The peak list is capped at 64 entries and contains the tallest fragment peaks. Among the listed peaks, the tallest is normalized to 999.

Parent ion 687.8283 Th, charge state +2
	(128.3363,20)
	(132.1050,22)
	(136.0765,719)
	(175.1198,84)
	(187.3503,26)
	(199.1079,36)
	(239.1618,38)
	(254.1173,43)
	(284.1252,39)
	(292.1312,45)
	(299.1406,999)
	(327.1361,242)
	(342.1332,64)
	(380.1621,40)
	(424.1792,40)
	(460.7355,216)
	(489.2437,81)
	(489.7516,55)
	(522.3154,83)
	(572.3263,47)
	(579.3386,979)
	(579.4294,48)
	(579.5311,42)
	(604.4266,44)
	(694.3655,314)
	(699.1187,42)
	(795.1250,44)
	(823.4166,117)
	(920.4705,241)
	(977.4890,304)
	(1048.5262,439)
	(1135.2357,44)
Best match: YYAGPEDGPHLR
P(correct): 99%
Alternative assignments: none close
Modified residues: none
Matched intensity: 89%
Source protein: TBC1 domain family member 25 (TBC1D25, Q3MII6)
Neutral mass: 1373.642 Da
Interpreted peaks: immonium Y 136.0765 | y(1) 175.1198 | internal-GPE 284.1252 | internal-YAG 292.1312 | a(2) 299.1406 | b(2) 327.1361 | internal-PED 342.1332 | b(3)-H2O 380.1621 | y(8)++ 460.7355 | y(9)++ 489.2437 | y(4) 522.3154 | y(5) 579.3386 | y(6) 694.3655 | y(7) 823.4166 | y(8) 920.4705 | y(9) 977.4890 | y(10) 1048.5262

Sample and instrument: The sample was taken from Homo sapiens. Fragment ions were generated by HCD.